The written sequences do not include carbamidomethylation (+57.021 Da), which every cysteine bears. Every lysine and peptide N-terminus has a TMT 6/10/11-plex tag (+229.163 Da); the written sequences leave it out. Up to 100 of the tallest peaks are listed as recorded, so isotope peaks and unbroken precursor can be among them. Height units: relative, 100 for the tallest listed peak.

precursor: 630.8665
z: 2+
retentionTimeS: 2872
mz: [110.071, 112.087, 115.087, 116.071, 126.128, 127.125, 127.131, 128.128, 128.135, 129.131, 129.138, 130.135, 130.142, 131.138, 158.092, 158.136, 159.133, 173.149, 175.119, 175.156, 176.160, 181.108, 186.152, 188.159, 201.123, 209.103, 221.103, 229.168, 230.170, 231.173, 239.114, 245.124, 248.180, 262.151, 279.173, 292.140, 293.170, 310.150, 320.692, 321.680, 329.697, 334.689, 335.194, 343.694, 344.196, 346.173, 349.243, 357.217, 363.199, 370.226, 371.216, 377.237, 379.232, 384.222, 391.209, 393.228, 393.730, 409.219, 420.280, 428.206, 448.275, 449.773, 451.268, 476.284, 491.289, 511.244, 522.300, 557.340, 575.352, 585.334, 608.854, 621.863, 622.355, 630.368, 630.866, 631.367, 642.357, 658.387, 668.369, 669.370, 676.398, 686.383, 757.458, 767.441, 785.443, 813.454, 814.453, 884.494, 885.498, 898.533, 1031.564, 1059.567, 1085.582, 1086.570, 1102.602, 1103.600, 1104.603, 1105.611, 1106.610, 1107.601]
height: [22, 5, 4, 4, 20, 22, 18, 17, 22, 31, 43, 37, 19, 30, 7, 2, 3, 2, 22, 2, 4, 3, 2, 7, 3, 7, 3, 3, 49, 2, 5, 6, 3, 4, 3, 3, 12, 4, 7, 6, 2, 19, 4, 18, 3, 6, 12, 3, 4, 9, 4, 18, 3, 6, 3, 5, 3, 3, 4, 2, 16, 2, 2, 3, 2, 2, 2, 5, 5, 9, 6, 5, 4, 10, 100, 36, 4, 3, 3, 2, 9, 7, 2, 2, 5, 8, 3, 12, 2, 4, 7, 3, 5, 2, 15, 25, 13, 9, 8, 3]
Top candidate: FAHTVITSR (high, 99%)
Formula: C54[13C]4H94N15[15N]O15
Calculated monoisotopic mass: 1259.7189 Da
Error: -0.4 ppm
Intensity explained: 80%
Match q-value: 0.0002
Species: Bos taurus
Stretches of unproven order: none
Ions assigned:
y1 175.119
y2 262.151
y3 363.199
y4 476.284
y5 575.352
y6 676.398
y7 813.454
y8 884.494
b1 377.237
b2 448.275
b3 585.334
b4 686.383
b4++ 343.694
b5 785.443
b5++ 393.228
b6 898.533
b6++ 449.773
y1-NH3 158.092
y2-NH3 245.124
y3-NH3 346.173
y5-H2O++ 279.173
y6-H2O 658.387
y6-H2O++ 329.697
b4-H2O 668.369
b4-H2O++ 334.689
b5-H2O 767.441
b5-H2O++ 384.222
b7-H2O++ 491.289
a1 349.243
a2 420.280
a3 557.340
a5 757.458
precursor-H2O++ 621.863
precursor-NH3++ 622.355
precursor++ 630.866
internal-AH-CO 181.108
internal-TV 201.123
internal-AH 209.103
internal-HT-H2O 221.103
internal-HT 239.114
internal-AHT-H2O 292.140
internal-AHT 310.150
internal-AHTV 409.219
internal-HTVI 451.268
imm. H 110.071
imm. R-NH3 112.087
intact tag 230.170
reporter 126.128
reporter 127.125
reporter 127.131
reporter 128.128
reporter 128.135
reporter 129.131
reporter 129.138
reporter 130.135
reporter 130.142
reporter 131.138
intact tag isotope 231.173
b4-H2O++ isotope 335.194
b4++ isotope 344.196
b5++ isotope 393.730
precursor++ isotope 631.367
b4-H2O isotope 669.370
y7 isotope 814.453
y8 isotope 885.498

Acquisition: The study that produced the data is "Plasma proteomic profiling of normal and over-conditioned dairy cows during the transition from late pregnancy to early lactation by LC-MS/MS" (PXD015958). The sample comes from Bos taurus. Sample details: strain: Holstein; material: blood plasma. Digestion protease: trypsin. MS instrument: Q Exactive Plus.